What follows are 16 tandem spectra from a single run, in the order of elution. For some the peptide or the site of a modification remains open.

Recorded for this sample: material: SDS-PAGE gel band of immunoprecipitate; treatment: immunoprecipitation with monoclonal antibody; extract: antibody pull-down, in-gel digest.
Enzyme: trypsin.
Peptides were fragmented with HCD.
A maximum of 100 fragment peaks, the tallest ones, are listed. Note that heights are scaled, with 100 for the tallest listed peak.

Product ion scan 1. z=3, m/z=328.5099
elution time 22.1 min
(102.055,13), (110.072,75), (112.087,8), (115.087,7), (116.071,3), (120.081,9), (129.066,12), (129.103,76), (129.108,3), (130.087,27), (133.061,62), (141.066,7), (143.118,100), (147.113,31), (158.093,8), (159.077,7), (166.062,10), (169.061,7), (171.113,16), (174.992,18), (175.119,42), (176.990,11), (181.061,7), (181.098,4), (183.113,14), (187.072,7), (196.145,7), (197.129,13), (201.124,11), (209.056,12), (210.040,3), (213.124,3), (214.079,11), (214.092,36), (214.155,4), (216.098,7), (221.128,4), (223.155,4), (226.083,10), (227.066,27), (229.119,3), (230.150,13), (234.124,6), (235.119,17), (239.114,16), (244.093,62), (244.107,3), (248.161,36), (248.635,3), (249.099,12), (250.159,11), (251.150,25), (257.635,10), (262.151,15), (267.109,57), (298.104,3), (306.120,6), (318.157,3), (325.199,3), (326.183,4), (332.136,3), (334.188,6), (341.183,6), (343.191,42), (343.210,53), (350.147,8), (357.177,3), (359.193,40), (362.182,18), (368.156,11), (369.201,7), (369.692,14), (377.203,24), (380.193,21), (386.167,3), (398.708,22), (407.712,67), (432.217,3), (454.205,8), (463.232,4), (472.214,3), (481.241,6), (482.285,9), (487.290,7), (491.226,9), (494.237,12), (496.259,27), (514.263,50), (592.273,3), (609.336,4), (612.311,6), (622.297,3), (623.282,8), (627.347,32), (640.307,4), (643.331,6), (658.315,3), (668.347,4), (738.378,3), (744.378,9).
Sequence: LDQIHETK - 0.95
Interpreted peaks:
ion	m/z
y1-H2O	129.103
H immonium	110.072
y4	514.263
y3-H2O	359.193
y2	248.161
y5	627.347
y1	147.113
y1-NH3	130.087
y3	377.203
int(IHE)	380.193
int(IHE-H2O)	362.182
y6-NH3++	369.692
E immonium	102.055
y2-H2O	230.150
int(DQIH)	494.237
int(HET)	368.156
a2	201.124
y4++	257.635
int(HET-H2O)	350.147
y6-H2O++	369.201
int(IHET)	481.241
y5-H2O	609.336
b3	357.177
y2-NH3++	116.071
y6-NH3	738.378
b2	229.119

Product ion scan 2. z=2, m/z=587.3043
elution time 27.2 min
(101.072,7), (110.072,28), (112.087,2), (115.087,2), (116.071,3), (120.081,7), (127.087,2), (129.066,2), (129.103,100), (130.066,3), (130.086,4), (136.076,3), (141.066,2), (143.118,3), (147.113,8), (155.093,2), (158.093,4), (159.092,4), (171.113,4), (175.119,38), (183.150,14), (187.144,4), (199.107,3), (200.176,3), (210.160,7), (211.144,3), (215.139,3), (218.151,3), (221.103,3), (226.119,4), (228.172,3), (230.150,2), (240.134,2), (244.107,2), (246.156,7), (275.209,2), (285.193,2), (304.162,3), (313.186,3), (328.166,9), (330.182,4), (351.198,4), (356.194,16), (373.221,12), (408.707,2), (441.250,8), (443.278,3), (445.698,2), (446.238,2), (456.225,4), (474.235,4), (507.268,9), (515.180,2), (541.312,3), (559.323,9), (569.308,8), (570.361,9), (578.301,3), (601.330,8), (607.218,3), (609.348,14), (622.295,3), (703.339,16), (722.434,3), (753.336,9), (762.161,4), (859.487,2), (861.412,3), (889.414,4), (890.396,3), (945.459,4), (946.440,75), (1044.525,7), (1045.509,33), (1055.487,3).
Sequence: no peptide assigned

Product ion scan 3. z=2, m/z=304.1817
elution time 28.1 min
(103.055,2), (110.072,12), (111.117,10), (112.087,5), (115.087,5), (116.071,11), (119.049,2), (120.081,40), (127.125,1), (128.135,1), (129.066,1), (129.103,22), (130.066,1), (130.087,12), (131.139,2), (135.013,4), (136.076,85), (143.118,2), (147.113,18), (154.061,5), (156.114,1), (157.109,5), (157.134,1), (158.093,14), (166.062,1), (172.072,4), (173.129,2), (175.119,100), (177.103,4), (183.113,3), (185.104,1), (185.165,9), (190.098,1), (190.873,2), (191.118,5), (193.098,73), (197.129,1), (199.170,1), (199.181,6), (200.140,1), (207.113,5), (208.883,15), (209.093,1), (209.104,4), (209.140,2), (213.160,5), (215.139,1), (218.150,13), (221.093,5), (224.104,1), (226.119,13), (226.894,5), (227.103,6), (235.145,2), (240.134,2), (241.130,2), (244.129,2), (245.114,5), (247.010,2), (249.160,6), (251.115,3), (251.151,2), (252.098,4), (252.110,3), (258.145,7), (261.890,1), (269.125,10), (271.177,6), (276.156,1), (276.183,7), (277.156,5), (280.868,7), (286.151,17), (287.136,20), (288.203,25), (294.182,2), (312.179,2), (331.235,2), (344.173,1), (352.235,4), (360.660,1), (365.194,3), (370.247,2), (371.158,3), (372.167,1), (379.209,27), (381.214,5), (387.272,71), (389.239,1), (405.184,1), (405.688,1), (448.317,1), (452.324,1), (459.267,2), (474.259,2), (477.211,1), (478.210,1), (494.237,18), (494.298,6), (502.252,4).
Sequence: none found

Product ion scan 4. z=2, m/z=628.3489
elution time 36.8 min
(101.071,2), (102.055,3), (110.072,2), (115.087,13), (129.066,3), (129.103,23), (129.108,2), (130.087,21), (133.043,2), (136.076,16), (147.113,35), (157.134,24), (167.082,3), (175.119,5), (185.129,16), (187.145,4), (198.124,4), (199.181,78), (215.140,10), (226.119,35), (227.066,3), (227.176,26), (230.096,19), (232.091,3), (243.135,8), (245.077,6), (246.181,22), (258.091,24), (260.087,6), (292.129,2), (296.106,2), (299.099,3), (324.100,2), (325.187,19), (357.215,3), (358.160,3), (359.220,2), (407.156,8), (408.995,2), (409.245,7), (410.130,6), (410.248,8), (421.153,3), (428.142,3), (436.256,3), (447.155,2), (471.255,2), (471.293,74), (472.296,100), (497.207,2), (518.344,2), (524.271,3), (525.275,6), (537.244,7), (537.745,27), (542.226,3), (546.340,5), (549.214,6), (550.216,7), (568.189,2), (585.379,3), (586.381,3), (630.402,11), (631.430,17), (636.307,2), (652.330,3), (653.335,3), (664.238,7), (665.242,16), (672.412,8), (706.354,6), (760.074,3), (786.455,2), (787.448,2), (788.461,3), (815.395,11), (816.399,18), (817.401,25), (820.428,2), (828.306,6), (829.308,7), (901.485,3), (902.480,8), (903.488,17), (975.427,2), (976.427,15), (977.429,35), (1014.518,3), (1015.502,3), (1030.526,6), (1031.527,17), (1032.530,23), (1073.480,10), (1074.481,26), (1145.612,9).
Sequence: no reliable match

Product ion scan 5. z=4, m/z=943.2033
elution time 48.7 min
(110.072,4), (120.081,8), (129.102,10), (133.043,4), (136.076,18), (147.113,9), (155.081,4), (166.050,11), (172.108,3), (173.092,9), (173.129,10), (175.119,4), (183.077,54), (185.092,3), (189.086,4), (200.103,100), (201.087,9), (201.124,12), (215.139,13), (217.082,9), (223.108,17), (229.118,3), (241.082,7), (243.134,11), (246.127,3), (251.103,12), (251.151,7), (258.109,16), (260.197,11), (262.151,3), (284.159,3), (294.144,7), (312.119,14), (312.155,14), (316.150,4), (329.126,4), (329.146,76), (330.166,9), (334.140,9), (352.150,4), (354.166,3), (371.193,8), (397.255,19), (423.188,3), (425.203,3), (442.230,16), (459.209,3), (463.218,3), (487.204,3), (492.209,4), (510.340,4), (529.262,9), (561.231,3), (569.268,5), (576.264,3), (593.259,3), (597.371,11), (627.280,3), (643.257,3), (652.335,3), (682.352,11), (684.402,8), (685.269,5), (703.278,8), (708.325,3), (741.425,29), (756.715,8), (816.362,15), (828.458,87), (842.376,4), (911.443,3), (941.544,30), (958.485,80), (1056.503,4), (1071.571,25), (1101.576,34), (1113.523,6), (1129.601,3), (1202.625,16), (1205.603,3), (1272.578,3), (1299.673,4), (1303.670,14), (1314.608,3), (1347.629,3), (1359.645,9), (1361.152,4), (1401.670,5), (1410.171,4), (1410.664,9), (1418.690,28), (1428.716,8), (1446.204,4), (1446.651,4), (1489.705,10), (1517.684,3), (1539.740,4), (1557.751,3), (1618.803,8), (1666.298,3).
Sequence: none found

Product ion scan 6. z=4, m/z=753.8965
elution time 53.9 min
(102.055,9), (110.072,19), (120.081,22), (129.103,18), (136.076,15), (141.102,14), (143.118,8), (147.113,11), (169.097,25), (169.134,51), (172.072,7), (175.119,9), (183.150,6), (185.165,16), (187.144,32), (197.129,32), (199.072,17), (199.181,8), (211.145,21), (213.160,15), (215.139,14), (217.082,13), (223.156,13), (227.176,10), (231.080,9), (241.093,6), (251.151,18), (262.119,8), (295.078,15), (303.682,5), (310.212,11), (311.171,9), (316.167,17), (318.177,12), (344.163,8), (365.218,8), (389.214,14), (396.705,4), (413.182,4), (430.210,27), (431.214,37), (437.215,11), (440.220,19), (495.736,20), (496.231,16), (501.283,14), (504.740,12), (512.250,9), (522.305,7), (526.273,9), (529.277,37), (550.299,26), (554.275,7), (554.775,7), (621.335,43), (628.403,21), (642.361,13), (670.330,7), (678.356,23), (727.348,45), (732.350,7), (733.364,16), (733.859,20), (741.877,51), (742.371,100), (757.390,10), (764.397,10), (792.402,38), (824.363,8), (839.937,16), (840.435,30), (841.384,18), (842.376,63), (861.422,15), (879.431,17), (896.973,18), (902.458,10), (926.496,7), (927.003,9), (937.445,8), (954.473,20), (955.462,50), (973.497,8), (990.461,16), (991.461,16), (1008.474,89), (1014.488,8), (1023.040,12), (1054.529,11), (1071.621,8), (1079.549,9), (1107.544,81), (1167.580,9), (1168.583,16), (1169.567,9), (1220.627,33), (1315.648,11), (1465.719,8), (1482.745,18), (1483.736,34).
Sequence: no confident match

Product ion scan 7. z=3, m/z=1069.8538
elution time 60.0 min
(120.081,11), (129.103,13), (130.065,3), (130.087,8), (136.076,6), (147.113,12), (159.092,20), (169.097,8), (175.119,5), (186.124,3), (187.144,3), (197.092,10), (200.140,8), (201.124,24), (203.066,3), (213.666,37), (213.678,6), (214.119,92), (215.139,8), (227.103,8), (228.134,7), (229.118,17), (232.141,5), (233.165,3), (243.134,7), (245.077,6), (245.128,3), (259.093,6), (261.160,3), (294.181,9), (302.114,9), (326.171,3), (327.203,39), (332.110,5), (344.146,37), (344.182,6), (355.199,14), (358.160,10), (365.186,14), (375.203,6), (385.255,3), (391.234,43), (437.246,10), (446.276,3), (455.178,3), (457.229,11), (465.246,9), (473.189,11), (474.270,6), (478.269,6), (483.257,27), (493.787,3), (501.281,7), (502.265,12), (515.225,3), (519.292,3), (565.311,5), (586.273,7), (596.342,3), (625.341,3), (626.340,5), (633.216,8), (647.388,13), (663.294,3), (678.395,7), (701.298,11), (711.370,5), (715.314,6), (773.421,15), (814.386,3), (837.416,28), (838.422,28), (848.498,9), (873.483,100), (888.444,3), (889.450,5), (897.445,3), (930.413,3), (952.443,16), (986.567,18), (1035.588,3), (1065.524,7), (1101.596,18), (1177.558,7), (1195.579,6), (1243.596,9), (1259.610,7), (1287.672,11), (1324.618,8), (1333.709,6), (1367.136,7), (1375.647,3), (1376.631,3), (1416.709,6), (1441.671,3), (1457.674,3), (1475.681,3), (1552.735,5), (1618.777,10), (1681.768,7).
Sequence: unidentified

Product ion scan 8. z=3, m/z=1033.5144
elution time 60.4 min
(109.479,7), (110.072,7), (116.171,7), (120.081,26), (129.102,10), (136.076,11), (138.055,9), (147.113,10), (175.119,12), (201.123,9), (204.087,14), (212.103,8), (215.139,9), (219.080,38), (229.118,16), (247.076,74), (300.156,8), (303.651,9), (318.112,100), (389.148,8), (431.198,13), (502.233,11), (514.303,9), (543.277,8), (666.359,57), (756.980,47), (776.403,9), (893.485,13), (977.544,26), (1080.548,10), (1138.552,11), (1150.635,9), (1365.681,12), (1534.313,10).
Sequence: unassigned

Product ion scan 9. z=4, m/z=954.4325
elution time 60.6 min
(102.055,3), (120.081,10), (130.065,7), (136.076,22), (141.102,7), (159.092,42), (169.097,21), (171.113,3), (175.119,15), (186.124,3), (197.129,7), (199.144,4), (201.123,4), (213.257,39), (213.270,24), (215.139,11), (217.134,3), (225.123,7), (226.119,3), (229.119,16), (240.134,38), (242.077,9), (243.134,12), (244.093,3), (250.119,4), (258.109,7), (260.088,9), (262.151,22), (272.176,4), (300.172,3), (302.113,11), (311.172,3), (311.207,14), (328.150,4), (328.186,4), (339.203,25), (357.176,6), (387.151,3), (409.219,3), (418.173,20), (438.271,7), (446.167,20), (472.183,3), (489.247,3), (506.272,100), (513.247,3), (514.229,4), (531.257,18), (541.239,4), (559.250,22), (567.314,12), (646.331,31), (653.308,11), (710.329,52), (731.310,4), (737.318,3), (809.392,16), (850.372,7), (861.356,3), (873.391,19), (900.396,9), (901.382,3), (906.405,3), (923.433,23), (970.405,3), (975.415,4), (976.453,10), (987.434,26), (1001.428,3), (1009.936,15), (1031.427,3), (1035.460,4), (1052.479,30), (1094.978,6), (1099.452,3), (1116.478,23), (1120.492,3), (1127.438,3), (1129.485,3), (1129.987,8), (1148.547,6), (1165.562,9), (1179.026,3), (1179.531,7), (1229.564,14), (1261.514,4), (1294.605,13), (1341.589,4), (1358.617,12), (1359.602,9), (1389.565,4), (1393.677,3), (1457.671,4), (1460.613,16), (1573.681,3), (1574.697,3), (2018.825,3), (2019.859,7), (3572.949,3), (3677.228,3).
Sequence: no confident match
Several fragments fit a peptide of similar m/z: GSDWLGDQDAIHYMTEQAPAAVVELENYGM(+15.99)PFSR (4+, m/z 954.18): y1 175.119, b3 260.088, y2 262.151, y3 409.219, b4 446.167, y4 506.272, b5 559.250, y5 653.308, y6 710.329, y7 873.391, y8 987.434, y9 1116.478, y10 1229.564, y12 1457.671

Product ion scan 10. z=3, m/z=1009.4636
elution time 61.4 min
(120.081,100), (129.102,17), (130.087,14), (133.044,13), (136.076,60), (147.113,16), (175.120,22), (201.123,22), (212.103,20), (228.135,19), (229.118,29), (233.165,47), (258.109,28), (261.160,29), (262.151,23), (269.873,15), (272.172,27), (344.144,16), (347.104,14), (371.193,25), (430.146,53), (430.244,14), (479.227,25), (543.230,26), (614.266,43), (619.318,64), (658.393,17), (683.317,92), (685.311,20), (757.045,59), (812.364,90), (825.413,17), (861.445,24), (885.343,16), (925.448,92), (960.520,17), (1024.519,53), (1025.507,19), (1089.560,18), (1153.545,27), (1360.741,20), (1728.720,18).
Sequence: unassigned

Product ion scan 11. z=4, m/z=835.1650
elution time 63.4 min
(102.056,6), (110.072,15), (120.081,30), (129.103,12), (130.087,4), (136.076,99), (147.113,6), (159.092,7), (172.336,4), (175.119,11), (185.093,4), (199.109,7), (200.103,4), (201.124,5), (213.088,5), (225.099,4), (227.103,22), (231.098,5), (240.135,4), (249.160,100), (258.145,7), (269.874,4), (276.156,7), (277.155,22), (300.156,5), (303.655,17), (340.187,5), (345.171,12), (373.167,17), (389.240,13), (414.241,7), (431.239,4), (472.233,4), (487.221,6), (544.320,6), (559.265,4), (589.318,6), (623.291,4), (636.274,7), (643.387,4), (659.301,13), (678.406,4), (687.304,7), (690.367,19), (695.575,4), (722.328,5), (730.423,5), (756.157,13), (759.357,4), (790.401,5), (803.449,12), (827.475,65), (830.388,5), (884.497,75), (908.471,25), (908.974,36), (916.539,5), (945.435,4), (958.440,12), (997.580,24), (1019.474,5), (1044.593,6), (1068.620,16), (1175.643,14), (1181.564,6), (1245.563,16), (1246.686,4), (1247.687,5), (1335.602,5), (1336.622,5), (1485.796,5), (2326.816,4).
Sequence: unknown

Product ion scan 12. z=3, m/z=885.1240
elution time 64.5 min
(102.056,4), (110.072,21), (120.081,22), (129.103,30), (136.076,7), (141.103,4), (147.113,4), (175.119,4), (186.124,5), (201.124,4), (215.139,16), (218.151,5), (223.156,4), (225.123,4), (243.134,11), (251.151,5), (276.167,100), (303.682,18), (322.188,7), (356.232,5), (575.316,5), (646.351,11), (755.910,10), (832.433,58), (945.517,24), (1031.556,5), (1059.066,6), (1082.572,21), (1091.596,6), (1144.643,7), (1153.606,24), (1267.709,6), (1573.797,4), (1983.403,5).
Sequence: EIFM(+15.99)HSGLTQNLLAHIWALADTR - 0.90
Interpreted peaks:
ion	m/z
y2	276.167
y7	832.433
y10	1153.606
y8	945.517
F immonium	120.081
H immonium	110.072
y9	1082.572
a2	215.139
y6	646.351
b2	243.134
int(LAH)	322.188
y19++	1059.066
y5	575.316
int(HI)	251.151
b2-H2O	225.123
a1	102.056
y1	175.119
int(HI-CO)	223.156

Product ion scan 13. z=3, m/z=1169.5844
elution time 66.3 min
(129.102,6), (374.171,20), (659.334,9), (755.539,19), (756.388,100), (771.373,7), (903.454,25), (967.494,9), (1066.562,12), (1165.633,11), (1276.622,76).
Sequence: SAIRDNNPVVVLENELM(+15.99)YGVPFEFPPEAQSK as its M+1 isotope - 0.90
Interpreted peaks:
ion	m/z
y7	756.388
y11	1276.622
y8	903.454
int(PFE)	374.171
b10	1066.562
b11	1165.633
y6	659.334
b9	967.494
b7	771.373
y1-H2O	129.102

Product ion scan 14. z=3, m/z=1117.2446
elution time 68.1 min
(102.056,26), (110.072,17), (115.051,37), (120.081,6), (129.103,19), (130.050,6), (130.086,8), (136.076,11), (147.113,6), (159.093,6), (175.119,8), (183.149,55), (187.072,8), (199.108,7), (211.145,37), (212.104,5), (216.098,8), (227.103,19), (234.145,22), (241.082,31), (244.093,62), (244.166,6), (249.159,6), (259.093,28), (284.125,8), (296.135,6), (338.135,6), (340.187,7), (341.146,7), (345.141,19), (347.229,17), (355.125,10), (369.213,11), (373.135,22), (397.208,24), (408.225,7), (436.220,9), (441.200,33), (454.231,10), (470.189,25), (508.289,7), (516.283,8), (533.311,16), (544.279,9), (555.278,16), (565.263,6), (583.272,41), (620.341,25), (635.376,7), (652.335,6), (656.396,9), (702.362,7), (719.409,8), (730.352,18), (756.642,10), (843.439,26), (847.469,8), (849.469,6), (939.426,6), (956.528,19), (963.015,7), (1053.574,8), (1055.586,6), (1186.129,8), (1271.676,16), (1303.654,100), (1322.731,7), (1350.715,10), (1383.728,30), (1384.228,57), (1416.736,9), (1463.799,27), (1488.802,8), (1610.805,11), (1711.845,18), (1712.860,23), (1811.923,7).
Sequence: no confident match

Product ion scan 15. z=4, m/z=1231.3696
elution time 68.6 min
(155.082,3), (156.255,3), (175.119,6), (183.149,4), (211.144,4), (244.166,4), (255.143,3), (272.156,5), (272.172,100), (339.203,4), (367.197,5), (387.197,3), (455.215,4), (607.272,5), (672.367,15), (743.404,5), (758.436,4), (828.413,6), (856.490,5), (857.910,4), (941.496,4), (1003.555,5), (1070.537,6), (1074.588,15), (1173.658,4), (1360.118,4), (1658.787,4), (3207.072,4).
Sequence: unidentified

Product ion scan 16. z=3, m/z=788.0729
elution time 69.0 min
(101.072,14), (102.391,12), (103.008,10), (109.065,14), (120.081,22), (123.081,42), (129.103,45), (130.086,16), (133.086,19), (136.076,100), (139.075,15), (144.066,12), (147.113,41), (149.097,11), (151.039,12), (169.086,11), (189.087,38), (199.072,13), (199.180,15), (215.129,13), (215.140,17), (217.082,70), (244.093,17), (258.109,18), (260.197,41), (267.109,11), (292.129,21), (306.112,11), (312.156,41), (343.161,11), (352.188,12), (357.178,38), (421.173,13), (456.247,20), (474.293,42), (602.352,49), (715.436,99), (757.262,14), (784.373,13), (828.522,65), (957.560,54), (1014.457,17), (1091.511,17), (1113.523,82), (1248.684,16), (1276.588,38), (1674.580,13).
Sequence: not identified